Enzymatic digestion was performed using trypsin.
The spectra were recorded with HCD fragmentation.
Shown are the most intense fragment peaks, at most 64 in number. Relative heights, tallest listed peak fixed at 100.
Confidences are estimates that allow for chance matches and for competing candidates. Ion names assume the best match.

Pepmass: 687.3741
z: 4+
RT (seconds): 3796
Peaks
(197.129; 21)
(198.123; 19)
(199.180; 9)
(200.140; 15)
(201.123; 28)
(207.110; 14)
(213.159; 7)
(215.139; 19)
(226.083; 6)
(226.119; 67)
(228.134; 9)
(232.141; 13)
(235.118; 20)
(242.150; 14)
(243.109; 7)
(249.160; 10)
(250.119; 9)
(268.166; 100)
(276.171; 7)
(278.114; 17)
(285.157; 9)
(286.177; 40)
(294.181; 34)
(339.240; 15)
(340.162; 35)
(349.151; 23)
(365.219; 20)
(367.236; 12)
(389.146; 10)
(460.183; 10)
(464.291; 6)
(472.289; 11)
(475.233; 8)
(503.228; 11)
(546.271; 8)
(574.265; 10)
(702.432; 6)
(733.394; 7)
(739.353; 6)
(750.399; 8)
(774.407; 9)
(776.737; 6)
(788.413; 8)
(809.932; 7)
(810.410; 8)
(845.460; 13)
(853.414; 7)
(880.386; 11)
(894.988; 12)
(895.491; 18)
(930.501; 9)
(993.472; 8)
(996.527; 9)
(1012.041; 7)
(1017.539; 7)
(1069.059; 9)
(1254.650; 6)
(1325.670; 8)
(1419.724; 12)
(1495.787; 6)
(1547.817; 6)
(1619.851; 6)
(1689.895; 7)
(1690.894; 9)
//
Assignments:
242.150,internal-AVA
268.166,b3-H2O
276.171,y2-H2O
286.177,b3
294.181,y2
340.162,internal-PQN
349.151,internal-NYA
365.219,y3
367.236,b4-H2O
464.291,y4
503.228,internal-PQNY
574.265,internal-PQNYA
774.407,y13++
809.932,y14++
845.460,y15++
894.988,y16++
895.491,y16++ isotope
930.501,y17++
1012.041,y18++
1017.539,y8
1069.059,y19++
1419.724,y12
1547.817,y13
1689.895,y15
1690.894,y15 isotope
Ranked matches:
1. ALTVPQNYAVAAKSLSDRFSYVAFK: highly likely
PTMs: none
Formula: C127H196N32O36
Precursor mass error: +6.7 ppm
Cleavages seen: 13 of 24